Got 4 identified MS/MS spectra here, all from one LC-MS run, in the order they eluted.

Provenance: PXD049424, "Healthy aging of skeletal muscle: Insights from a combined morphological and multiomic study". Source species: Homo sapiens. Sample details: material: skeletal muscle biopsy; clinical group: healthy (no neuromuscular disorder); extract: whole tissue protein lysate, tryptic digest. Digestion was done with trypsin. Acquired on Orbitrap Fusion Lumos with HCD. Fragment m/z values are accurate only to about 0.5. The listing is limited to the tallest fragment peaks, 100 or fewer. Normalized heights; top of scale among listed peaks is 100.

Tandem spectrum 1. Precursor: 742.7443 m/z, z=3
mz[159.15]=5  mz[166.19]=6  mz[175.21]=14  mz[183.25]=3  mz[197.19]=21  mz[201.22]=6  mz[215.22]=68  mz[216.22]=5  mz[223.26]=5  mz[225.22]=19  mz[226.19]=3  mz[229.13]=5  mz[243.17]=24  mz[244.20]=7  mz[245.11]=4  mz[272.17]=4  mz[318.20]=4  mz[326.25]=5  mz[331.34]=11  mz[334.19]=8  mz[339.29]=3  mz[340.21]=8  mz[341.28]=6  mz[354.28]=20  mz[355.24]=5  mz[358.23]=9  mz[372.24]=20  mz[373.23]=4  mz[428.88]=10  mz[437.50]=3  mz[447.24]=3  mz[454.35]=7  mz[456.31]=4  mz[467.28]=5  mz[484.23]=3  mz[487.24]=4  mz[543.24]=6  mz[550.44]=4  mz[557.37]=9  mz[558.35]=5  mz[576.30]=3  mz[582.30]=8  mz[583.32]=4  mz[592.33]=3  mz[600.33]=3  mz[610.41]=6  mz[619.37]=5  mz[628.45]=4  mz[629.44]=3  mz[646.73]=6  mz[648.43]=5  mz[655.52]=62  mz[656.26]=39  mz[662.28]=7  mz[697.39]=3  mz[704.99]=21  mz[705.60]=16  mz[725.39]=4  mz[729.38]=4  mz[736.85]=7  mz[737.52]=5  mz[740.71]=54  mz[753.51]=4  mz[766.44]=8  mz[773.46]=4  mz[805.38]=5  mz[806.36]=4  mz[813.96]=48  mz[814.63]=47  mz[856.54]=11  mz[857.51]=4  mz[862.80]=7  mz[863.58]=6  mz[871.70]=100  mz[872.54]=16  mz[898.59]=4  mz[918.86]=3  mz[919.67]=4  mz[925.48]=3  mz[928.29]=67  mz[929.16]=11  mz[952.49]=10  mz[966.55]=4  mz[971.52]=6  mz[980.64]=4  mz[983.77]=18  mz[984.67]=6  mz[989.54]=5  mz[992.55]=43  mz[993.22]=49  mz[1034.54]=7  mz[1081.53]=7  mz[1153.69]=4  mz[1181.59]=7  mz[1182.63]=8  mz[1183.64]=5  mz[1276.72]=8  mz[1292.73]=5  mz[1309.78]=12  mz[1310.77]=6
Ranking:
#1 EIELDFAVPLKDVTVPERR 99%
PTMs: none | Source protein: Titin (TTN, Q8WZ42) | Species: Homo sapiens | Precursor neutral mass: 2225.211 Da
Ions assigned: 175.21: y1 | 215.22: a2 | 225.22: b2-H2O | 243.17: b2 | 331.34: y2 | 354.28: b3-H2O | 355.24: b3-H2O isotope | 372.24: b3 | 373.23: b3 isotope | 428.88: y7++ | 467.28: b4-H2O | 550.44: y9++ | 557.37: y4 | 558.35: y4 isotope | 582.30: b5-H2O | 583.32: b5-H2O isotope | 600.33: b5 | 628.45: b11++ | 655.52: y11++ | 656.26: y5 or y17-H2O+++ | 704.99: y12++ | 729.38: b6-H2O | 740.71: y13++ | 813.96: y14++ | 856.54: y7 | 857.51: y7 isotope | 871.70: y15++ | 928.29: y16++ | 971.52: y8 | 983.77: y17-H2O++ | 992.55: y17++ | 1309.78: y11 | 1310.77: y11 isotope

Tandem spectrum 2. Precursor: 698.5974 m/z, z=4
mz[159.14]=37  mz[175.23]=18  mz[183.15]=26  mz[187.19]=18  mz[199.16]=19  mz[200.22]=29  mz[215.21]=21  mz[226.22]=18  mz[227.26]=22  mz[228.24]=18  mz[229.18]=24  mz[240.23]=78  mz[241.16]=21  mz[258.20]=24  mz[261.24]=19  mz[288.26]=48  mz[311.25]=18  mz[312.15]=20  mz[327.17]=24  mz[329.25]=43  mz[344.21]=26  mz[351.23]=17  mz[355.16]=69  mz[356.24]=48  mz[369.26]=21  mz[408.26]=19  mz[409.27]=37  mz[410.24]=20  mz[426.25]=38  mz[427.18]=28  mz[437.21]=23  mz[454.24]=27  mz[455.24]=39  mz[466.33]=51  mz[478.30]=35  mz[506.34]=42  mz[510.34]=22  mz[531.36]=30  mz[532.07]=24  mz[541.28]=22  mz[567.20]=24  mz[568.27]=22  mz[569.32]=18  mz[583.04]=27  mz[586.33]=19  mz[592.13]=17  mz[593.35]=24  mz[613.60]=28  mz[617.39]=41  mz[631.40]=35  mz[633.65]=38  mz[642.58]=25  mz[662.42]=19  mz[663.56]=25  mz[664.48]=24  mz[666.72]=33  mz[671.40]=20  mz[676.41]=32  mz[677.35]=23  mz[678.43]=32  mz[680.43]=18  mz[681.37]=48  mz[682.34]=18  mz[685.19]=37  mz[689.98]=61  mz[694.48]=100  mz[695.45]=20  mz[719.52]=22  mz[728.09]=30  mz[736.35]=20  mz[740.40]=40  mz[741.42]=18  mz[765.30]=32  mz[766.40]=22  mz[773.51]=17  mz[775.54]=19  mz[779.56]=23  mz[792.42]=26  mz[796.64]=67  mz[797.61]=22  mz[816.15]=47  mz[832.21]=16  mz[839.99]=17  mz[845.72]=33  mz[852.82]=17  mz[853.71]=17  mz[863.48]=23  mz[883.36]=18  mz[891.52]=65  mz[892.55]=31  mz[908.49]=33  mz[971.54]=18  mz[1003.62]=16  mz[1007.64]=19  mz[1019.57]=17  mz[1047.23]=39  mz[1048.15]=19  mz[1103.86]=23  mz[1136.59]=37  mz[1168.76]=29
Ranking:
#1 EKAQELSDWIHQLESEKFDLM[+15.9949]AK 99%
PTMs: oxidation on M21 | Source protein: Troponin T, slow skeletal muscle (TNNT1, P13805) | Species: Homo sapiens | Precursor neutral mass: 2790.360 Da
Ions assigned: 159.14: W immonium | 229.18: b4++ | 258.20: b2 | 311.25: b3-H2O | 312.15: b3-NH3 | 329.25: b3 | 478.30: y4 | 586.33: b5 | 593.35: y5 | 631.40: y15+++ | 694.48: precursor-H2O++++ | 728.09: y12++ | 740.40: y6 | 741.42: y6 isotope | 796.64: y13++ | 845.72: y21+++ or b14-H2O++ | 883.36: b8-H2O | 1003.62: y16++ | 1047.23: y17++ | 1103.86: y18++

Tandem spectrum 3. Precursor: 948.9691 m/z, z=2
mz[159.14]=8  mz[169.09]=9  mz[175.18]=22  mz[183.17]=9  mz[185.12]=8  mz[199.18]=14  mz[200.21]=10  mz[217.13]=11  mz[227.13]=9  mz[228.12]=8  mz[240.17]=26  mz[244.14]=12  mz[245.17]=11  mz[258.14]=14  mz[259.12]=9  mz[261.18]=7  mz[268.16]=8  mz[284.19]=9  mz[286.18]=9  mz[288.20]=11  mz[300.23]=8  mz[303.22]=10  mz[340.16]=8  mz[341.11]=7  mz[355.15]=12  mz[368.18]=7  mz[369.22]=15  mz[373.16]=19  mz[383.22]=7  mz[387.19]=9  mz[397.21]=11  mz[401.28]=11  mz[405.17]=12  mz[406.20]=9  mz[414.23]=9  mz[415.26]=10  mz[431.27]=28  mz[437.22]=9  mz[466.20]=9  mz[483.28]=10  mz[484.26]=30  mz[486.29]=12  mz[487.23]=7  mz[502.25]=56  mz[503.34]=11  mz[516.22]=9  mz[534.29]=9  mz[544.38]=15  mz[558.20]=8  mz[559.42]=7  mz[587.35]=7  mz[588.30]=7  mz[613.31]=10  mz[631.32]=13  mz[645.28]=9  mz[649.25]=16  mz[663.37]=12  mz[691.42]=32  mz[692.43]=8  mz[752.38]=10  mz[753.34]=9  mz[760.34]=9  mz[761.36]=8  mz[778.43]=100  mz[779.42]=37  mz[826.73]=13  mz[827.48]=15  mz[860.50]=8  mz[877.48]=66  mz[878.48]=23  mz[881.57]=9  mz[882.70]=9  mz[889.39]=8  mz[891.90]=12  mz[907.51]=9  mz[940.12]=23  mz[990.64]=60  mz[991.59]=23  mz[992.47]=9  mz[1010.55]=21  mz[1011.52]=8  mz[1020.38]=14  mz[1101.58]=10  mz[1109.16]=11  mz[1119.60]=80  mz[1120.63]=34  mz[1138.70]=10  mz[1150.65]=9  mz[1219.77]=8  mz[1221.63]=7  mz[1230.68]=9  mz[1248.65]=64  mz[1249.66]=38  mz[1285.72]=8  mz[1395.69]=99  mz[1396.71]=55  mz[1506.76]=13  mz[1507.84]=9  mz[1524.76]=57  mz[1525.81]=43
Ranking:
#1 DEKEFEELVSFIQQR 99%
PTMs: none | Source protein: Titin (TTN, Q8WZ42) | Species: Homo sapiens | Precursor neutral mass: 1895.924 Da
Ions assigned: 175.18: y1 | 217.13: a2 | 227.13: b2-H2O | 286.18: y2-NH3 | 303.22: y2 | 355.15: b3-H2O | 373.16: b3 | 414.23: y3-NH3 | 431.27: y3 | 484.26: b4-H2O | 502.25: b4 | 503.34: b4 isotope | 544.38: y4 | 631.32: b5-H2O | 649.25: b5 | 691.42: y5 | 692.43: y5 isotope | 760.34: b6-H2O | 778.43: y6 | 779.42: y6 isotope | 860.50: y7-NH3 | 877.48: y7 | 878.48: y7 isotope | 889.39: b7-H2O | 907.51: b7 | 940.12: precursor-H2O++ | 990.64: y8 | 991.59: y8 isotope | 1020.38: b8 | 1101.58: y9-H2O or b9-H2O | 1119.60: y9 | 1120.63: y9 isotope | 1230.68: y10-H2O | 1248.65: y10 | 1249.66: y10 isotope | 1395.69: y11 | 1396.71: y11 isotope | 1506.76: y12-H2O | 1507.84: y12-H2O isotope | 1524.76: y12 | 1525.81: y12 isotope

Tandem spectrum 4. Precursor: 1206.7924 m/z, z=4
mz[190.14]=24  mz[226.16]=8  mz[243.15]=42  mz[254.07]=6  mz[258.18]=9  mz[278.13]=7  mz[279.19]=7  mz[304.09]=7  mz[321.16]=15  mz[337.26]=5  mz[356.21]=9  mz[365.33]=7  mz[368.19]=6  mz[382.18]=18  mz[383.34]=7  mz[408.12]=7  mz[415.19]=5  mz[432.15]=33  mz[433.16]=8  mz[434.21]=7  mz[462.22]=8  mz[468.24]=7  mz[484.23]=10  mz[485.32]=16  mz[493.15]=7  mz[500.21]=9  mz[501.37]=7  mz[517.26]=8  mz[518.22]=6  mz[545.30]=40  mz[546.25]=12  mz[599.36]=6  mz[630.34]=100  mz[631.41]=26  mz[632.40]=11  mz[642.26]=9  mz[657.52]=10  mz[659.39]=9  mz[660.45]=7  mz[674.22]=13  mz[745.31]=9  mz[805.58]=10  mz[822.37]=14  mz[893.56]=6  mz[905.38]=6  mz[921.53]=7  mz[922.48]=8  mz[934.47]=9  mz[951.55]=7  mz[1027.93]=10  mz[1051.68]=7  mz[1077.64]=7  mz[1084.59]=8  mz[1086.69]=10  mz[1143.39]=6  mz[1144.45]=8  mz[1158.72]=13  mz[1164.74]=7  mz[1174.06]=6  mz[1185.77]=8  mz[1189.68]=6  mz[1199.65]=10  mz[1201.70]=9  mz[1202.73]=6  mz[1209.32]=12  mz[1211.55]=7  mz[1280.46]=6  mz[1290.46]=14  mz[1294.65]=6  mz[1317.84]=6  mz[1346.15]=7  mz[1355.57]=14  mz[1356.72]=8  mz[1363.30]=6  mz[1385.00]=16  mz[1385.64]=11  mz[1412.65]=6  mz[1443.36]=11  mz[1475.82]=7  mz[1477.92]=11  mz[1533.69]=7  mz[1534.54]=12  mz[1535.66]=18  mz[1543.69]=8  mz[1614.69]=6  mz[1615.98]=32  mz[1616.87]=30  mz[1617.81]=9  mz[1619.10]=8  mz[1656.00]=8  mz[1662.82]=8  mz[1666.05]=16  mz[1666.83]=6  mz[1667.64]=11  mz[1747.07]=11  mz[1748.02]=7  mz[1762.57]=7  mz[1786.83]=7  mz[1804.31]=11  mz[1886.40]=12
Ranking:
#1 [+42.0106]-M[+15.9949]NQIEPGVQYNYVYDEDEYMIQEEEWDRDLLLDPAWEK 99%
PTMs: acetylation on the N-terminus and oxidation on M1 | Source protein: Alpha-actinin-2 (ACTN2, P35609) | Species: Homo sapiens | Precursor neutral mass: 4823.140 Da
Ions assigned: 190.14: b1 | 258.18: y2-H2O | 304.09: b2 | 432.15: b3 | 433.16: b3 isotope | 462.22: y3 | 517.26: a4 | 545.30: b4 | 546.25: b4 isotope | 630.34: y5 | 631.41: y5 isotope | 674.22: b5 | 745.31: y6 | 893.56: y14++ | 1084.59: y9 | 1086.69: y17++ | 1199.65: y10 | 1290.46: y20++ | 1355.57: y11 | 1356.72: y11 isotope | 1534.54: y24++ | 1615.98: y25++ | 1747.07: y27++